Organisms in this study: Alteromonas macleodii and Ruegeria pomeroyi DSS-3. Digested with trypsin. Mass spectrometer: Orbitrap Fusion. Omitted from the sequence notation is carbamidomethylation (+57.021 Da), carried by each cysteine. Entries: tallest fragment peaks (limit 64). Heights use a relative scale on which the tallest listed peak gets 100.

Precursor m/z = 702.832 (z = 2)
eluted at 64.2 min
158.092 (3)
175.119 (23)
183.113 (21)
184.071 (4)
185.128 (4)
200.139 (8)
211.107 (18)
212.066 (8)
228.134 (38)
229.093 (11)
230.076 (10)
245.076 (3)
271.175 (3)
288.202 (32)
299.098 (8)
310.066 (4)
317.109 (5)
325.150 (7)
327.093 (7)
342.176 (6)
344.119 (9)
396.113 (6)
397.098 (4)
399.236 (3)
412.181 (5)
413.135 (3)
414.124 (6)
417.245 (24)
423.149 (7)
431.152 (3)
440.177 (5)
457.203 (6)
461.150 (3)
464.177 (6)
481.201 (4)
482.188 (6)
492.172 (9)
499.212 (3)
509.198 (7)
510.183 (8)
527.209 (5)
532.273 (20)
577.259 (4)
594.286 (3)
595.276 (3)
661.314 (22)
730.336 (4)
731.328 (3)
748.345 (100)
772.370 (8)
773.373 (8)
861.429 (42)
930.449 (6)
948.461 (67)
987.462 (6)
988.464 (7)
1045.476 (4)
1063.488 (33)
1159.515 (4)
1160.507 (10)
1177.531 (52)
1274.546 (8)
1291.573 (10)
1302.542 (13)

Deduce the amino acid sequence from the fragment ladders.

Precursor m/z 702.832 at 2+ works out to 1403.649 Da neutral mass.

The y ladder begins at 19.018 (water plus a proton) and is read from the C-terminus:
y1 175.119: +156.101 = R
y2 288.202: +113.083 = L/I
y3 417.245: +129.043 = E
y4 532.273: +115.028 = D
y5 661.314: +129.041 = E
y6 748.345: +87.031 = S
y7 861.429: +113.084 = L/I
y8 948.461: +87.032 = S
y9 1063.488: +115.027 = D
y10 1177.531: +114.043 = N
y11 1291.573: +114.042 = N
From the final y ion to the whole peptide (MH+): 113.08 = L/I

b-ion series, N-terminus onward, starting at 1.007 (a proton):
b2 228.134: +227.127 = a gap consistent with A + R, or L/I + N, or Q + V
b3 342.176: +114.042 = N
b4 457.203: +115.027 = D

The matched peptide reads LNNDSLSEDEIR and has a calculated mass of 1403.653 Da. Telling L from I takes more than these masses.

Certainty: 99%
Peak annotations: 175.119 = y1+, 288.202 = y2+, 417.245 = y3+, 532.273 = y4+, 661.314 = y5+, 748.345 = y6+, 861.429 = y7+, 948.461 = y8+, 1063.488 = y9+, 1177.531 = y10+, 1291.573 = y11+, 228.134 = b2+, 342.176 = b3+, 457.203 = b4+, 158.092 = y1-NH3+, 271.175 = y2-NH3+, 399.236 = y3-H2O+, 730.336 = y6-H2O+, 930.449 = y8-H2O+, 1045.476 = y9-H2O+, 1159.515 = y10-H2O+, 1160.507 = y10-NH3+, 1274.546 = y11-NH3+, 211.107 = b2-NH3+, 325.150 = b3-NH3+, 440.177 = b4-NH3+, 527.209 = b5-NH3+, 200.139 = a2+, 229.093 = int NN, 230.076 = int ND, 245.076 = int ED, 299.098 = int NDS-H2O, 317.109 = int NDS, 344.119 = int NND, 431.152 = int NNDS, 461.150 = int SEDE